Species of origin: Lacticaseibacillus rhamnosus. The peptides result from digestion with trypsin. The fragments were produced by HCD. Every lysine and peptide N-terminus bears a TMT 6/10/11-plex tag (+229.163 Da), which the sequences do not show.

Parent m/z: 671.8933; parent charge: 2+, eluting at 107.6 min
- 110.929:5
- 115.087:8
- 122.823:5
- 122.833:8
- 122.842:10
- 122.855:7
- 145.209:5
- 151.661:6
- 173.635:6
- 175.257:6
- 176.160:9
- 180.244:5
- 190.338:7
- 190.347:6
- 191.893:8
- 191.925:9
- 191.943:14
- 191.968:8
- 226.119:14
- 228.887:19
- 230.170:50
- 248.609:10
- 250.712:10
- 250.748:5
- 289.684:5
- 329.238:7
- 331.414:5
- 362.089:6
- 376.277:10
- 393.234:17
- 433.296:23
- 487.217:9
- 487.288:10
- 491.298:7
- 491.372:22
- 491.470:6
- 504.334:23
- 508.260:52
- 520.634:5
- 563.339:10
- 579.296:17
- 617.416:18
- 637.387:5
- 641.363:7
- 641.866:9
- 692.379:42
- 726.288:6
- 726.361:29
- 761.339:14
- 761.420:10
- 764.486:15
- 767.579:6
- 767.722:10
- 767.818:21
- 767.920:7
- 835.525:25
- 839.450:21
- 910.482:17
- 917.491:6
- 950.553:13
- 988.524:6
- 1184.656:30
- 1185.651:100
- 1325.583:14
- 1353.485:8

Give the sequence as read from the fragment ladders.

A precursor at m/z 671.8933 with charge 2+ means a neutral mass of 1341.772 Da.

The y-ion series, read from the C-terminus, with a start of 19.018 (water plus a proton):
y1 376.277: +357.259 = K(+229.16)
y2 433.296: +57.019 = G
y3 504.334: +71.038 = A
y4 617.416: +113.082 = L/I
y5 764.486: +147.070 = F
y6 835.525: +71.039 = A
y7 950.553: +115.028 = D
What remains between the final y ion and the whole peptide (MH+)? 392.23 = Y with the terminal +229.16

b series | from N-terminus | start H+ (1.007):
b1 393.234: +392.227 = Y with the terminal +229.16
b2 508.260: +115.026 = D
b3 579.296: +71.036 = A
b4 726.361: +147.065 = F
b5 839.450: +113.089 = L/I
b6 910.482: +71.032 = A
How far from the last b ion to MH+ minus water? 414.29 = a gap (could be G + K(+229.16), in either order)

YDAFLAGK is the matched peptide, and its calculated mass is 1341.770 Da. The masses do not tell L from I, so that choice is not read from the ladders.

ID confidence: high
Peak identities:
ion	m/z
b2	508.26
cleaved tag	230.17
b4	726.36
y6	835.53
y3	504.33
y2	433.30
b5	839.45
y4	617.42
b6	910.48
b1	393.23
b3	579.30
y5	764.49
y7	950.55
y1	376.28